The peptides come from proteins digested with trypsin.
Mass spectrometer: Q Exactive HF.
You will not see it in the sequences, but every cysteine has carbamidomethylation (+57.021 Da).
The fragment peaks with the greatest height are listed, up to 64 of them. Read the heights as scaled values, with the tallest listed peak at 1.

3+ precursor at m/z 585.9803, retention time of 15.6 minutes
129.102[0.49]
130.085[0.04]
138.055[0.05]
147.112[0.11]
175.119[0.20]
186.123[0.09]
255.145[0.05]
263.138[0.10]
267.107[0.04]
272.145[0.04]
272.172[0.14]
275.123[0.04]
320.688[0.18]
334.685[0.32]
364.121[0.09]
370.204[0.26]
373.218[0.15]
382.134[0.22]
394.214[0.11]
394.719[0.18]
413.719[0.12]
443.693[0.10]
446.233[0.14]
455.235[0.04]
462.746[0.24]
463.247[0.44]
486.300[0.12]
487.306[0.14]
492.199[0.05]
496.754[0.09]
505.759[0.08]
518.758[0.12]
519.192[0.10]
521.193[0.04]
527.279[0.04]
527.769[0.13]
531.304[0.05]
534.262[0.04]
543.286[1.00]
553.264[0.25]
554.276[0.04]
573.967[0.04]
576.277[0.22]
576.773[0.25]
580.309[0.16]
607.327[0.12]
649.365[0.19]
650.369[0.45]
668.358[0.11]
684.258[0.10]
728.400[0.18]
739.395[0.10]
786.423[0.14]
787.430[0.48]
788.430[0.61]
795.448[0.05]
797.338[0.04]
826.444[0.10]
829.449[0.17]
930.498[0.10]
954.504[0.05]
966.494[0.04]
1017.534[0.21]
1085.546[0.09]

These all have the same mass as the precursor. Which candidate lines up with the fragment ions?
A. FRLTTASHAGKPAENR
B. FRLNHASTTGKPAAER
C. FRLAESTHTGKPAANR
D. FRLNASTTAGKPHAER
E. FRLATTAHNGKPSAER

FRLNHASTTGKPAAER (B). The b and y ion matches total 1 for A, 17 for B, 1 for C, 4 for D and 1 for E.

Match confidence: 99%
What each peak is:
m/z 543.286: y_5
m/z 334.685: b_5^2+
m/z 370.204: b_6^2+
m/z 1017.534: y_10
m/z 175.119: y_1
m/z 728.400: y_7
m/z 829.449: y_8
m/z 580.309: prec-NH3^3+
m/z 446.233: y_4
m/z 413.719: b_7^2+
m/z 607.327: b_11^2+
m/z 668.358: b_5
m/z 263.138: y_5-H2O^2+
m/z 739.395: b_6
m/z 930.498: y_9
m/z 826.444: b_7
m/z 1085.546: b_10
m/z 505.759: b_9-H2O^2+
m/z 531.304: b_4
m/z 272.145: y_5^2+
m/z 455.235: b_8-H2O^2+